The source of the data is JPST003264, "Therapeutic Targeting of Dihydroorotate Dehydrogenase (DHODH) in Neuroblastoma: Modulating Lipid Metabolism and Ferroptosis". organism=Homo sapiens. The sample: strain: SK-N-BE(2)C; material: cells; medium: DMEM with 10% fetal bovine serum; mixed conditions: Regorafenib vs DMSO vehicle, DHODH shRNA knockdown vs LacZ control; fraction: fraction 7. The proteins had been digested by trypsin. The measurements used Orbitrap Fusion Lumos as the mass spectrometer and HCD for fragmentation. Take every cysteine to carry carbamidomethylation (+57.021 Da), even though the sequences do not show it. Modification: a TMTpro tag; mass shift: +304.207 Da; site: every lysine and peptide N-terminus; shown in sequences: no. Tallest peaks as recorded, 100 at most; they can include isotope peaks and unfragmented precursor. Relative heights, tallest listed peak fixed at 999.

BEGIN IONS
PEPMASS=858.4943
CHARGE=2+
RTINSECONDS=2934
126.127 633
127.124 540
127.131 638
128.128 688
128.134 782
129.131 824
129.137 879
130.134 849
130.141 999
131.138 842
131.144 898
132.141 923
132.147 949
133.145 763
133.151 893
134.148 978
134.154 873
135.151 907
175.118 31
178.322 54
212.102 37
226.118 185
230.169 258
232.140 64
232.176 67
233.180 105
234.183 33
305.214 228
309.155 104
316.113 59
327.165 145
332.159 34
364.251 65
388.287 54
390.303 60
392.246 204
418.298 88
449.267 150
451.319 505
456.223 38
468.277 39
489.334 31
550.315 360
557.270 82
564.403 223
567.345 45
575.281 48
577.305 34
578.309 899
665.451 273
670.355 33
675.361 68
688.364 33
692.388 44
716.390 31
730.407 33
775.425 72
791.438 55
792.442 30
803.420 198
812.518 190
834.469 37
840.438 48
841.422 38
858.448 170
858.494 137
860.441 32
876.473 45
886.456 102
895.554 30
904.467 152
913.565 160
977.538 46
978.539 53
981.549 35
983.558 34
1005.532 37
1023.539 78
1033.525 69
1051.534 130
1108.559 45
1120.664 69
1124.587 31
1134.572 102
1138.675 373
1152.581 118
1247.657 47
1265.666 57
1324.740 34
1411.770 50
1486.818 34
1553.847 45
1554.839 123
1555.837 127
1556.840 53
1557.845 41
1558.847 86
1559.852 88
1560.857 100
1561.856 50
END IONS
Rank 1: SGEPQTFTLK (near certain, 99%)
Molecular formula: C65[13C]14H128N14[15N]4O23; Mass error: -0.6 ppm; Explained intensity: 88%; Cleavages seen: 9 of 9; From protein: Integrin beta-1 (ITGB1, P05556); Order not fixed by the main ion series: none
Interpreted peaks:
| m/z | ion |
|---|---|
| 126.127 | tag reporter |
| 127.124 | tag reporter |
| 127.131 | tag reporter |
| 128.128 | tag reporter |
| 128.134 | tag reporter |
| 129.131 | tag reporter |
| 129.137 | tag reporter |
| 130.134 | tag reporter |
| 130.141 | tag reporter |
| 131.138 | tag reporter |
| 131.144 | tag reporter |
| 132.141 | tag reporter |
| 132.147 | tag reporter |
| 133.145 | tag reporter |
| 133.151 | tag reporter |
| 134.148 | tag reporter |
| 134.154 | tag reporter |
| 135.151 | tag reporter |
| 226.118 | int. PQ |
| 305.214 | cleaved tag |
| 309.155 | int. PQT-H2O |
| 327.165 | int. PQT |
| 364.251 | a1 |
| 392.246 | b1 |
| 449.267 | b2 |
| 451.319 | y1 |
| 550.315 | a3 |
| 564.403 | y2 |
| 575.281 | int. PQTFT |
| 578.309 | b3 |
| 665.451 | y3 |
| 675.361 | b4 |
| 688.364 | int. PQTFTL |
| 775.425 | a5 |
| 803.420 | b5 |
| 812.518 | y4 |
| 858.494 | precursor++ |
| 876.473 | a6 |
| 886.456 | b6-H2O |
| 895.554 | y5-H2O |
| 904.467 | b6 |
| 913.565 | y5 |
| 1023.539 | a7 |
| 1033.525 | b7-H2O |
| 1051.534 | b7 |
| 1120.664 | y7-H2O |
| 1124.587 | a8 |
| 1134.572 | b8-H2O |
| 1138.675 | y7 |
| 1152.581 | b8 |
| 1247.657 | b9-H2O |
| 1265.666 | b9 |
| 1324.740 | y9 |